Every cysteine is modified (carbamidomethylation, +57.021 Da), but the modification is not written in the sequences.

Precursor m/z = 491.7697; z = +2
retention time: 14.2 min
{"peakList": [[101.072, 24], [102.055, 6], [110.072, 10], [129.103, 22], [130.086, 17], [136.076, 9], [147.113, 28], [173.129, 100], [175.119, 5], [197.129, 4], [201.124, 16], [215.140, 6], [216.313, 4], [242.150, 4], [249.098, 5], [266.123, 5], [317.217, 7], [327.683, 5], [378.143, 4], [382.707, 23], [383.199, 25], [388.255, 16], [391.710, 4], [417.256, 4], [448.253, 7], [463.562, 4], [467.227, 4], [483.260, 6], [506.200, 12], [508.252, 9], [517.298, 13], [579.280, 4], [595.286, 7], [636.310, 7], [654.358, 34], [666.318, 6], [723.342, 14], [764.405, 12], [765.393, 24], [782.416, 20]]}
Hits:
  SIQHEAGIK [0.99]
Modified residues: none | Calculated monoisotopic mass: 981.5243 Da | Mass error: +0.5 ppm | Cleavages seen: 8 of 8 | Protein's organism: Mycobacterium tuberculosis
Peak labels:
  101.072 immonium Q
  102.055 immonium E
  110.072 immonium H
  129.103 y1-H2O
  130.086 y1-NH3
  147.113 y1
  173.129 a2
  201.124 b2
  242.150 internal IQ
  266.123 internal QH
  317.217 y3
  327.683 y6 2+
  382.707 y7-H2O 2+
  383.199 y7-NH3 2+
  388.255 y4
  391.710 y7 2+
  448.253 y8 2+
  483.260 parent-NH3 2+
  508.252 internal IQHE
  517.298 y5
  595.286 b5
  654.358 y6
  666.318 b6
  723.342 b7
  764.405 y7-H2O
  765.393 y7-NH3
  782.416 y7

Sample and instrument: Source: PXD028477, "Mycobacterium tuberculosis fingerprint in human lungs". The study covers Homo sapiens and Mycobacterium tuberculosis H37Rv. For digestion, trypsin was used. The peptides were measured on Q Exactive HF-X.